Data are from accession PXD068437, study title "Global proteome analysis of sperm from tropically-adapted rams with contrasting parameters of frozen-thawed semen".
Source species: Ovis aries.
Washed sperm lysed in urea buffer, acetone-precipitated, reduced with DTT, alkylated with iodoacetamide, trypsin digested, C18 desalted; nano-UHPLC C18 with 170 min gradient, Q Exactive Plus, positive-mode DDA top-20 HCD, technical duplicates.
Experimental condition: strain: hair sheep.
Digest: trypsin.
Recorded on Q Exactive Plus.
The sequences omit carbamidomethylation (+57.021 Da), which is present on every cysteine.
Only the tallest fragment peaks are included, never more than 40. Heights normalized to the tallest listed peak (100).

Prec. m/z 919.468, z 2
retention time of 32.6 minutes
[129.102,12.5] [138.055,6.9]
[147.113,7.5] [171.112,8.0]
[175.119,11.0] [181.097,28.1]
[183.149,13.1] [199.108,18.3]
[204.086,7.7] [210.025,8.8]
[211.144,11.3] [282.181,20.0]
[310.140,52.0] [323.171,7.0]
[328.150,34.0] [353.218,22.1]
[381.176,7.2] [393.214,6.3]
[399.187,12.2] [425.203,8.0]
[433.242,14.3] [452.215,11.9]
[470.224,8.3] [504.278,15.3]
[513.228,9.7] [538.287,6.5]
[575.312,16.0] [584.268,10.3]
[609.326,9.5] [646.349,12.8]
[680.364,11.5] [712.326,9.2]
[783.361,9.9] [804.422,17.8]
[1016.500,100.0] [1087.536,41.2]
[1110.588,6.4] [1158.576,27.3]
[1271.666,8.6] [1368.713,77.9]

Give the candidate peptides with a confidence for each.
AAPTEPLAAPDSAAAAGAASK
Match confidence: 99%

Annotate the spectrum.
[(1016.500, "y12"), (1368.713, "y16"), (310.140, "int. PTE-18"), (1087.536, "y13"), (328.150, "int. PTE"), (181.097, "int. PT-18"), (1158.576, "y14"), (353.218, "int. PLAA"), (282.181, "int. PLA"), (199.108, "int. PT"), (804.422, "y10"), (575.312, "y7"), (504.278, "y6"), (433.242, "y5"), (183.149, "int. PL-28"), (646.349, "y8"), (129.102, "y1-18"), (399.187, "int. APTE"), (452.215, "b5-18"), (680.364, "b7"), (211.144, "int. PL"), (513.228, "int. PDSAAA"), (609.326, "int. PTEPLA"), (1271.666, "y15"), (470.224, "b5"), (425.203, "int. PTEP"), (171.112, "int. PT-28"), (147.113, "y1"), (323.171, "b4-18"), (538.287, "int. PTEPL")]

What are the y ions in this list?
y1, y5, y6, y7, y8, y10, y12, y13, y14, y15 and y16.

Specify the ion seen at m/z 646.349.
That peak, m/z 646.349, is y8: the last 8 residues (AAAGAASK), charge 1+.

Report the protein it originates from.
Triokinase and FMN cyclase (TKFC, A0AC11BKL8), residues 352 to 372.

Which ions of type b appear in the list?
b5 and b7.